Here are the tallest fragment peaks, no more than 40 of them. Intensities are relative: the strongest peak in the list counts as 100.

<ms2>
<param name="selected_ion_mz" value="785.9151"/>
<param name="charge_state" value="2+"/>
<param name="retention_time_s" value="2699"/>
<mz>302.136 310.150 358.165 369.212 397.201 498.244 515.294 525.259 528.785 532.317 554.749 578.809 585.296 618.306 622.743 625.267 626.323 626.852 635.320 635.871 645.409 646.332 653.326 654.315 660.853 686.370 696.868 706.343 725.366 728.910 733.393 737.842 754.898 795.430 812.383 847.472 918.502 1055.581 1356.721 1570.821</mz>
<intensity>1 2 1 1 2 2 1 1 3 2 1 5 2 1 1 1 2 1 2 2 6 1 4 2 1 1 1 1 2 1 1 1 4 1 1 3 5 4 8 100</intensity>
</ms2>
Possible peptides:
#1 DVSLTHASDLPFLR - near certain, 99%
Modifications: none
Chemical formula: C70H111N19O22
Calculated monoisotopic mass: 1569.8151 Da
Intensity explained: 79%
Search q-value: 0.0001
Species: Caulobacter vibrioides
What each peak is: 532.317 -> y4+ | 645.409 -> y5+ | 847.472 -> y7+ | 918.502 -> y8+ | 1055.581 -> y9+ | 578.809 -> y10++ | 1356.721 -> y12+ | 302.136 -> b3+ | 653.326 -> b6+ | 515.294 -> y4-NH3+ | 397.201 -> b4-H2O+ | 635.320 -> b6-H2O+ | 706.343 -> b7-H2O+ | 1570.821 -> p+ | 310.150 -> int(THA)

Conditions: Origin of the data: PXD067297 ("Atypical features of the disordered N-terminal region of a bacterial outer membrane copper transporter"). The biological source of the sample is Caulobacter vibrioides NA1000. Caulobacter vibrioides strains with mutated or truncated PcoB (outer membrane copper transporter) and PcoA were compared by proteomics of periplasmic/outer membrane fractions. The study asks how the PcoB N-terminal domain affects PcoA and PcoB abundance and stability. The sample: strain: NA1000; medium: PYE. Protease used: trypsin. The data come from timsTOF Pro.